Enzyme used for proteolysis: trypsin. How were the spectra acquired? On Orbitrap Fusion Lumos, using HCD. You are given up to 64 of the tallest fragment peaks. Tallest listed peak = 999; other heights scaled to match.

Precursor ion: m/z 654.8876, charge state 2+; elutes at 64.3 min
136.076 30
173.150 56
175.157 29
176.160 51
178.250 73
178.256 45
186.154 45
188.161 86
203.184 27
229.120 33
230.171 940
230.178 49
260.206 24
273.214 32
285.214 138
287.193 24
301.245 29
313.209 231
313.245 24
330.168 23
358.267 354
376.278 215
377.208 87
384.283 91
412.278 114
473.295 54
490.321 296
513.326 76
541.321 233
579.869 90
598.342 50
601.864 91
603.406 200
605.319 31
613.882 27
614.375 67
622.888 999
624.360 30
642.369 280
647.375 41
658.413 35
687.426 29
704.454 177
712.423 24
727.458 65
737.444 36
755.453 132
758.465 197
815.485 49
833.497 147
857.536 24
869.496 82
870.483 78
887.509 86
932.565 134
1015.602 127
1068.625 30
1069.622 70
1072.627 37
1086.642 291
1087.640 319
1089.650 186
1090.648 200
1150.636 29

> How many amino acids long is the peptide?
It has 7 residues.

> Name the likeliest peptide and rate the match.
1) (tmt)-M(ox)VETINK(tmt) (confidence 99%)

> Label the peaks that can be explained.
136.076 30 ?
173.150 56 ?
175.157 29 ?
176.160 51 ?
178.250 73 ?
178.256 45 ?
186.154 45 ?
188.161 86 ?
203.184 27 ?
229.120 33 ?
230.171 940 whole tag
230.178 49 ?
260.206 24 ?
273.214 32 ?
285.214 138 ?
287.193 24 ?
301.245 29 ?
313.209 231 ?
313.245 24 ?
330.168 23 ?
358.267 354 y1-H2O
376.278 215 y1
377.208 87 b1
384.283 91 ?
412.278 114 b2-CH4SO
473.295 54 y2-NH3
490.321 296 y2
513.326 76 ?
541.321 233 b3-CH4SO
579.869 90 ?
598.342 50 ?
601.864 91 ?
603.406 200 y3
605.319 31 b3
613.882 27 ?
614.375 67 ?
622.888 999 precursor-CH4SO++
624.360 30 ?
642.369 280 b4-CH4SO
647.375 41 ?
658.413 35 ?
687.426 29 y4-NH3
704.454 177 y4
712.423 24 ?
727.458 65 ?
737.444 36 ?
755.453 132 b5-CH4SO
758.465 197 ?
815.485 49 y5-H2O
833.497 147 y5
857.536 24 ?
869.496 82 b6-CH4SO
870.483 78 ?
887.509 86 ?
932.565 134 y6
1015.602 127 ?
1068.625 30 ?
1069.622 70 ?
1072.627 37 ?
1086.642 291 ?
1087.640 319 ?
1089.650 186 ?
1090.648 200 ?
1150.636 29 ?

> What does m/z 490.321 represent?
What appears at m/z 490.321 is y2, namely the last 2 residues (NK), charge 1+.

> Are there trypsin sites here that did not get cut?
No, none.

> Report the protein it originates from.
RNA polymerase sigma factor SigA (sigA, B8FTY1), residues 216 to 222.

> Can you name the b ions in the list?
b1 and b3.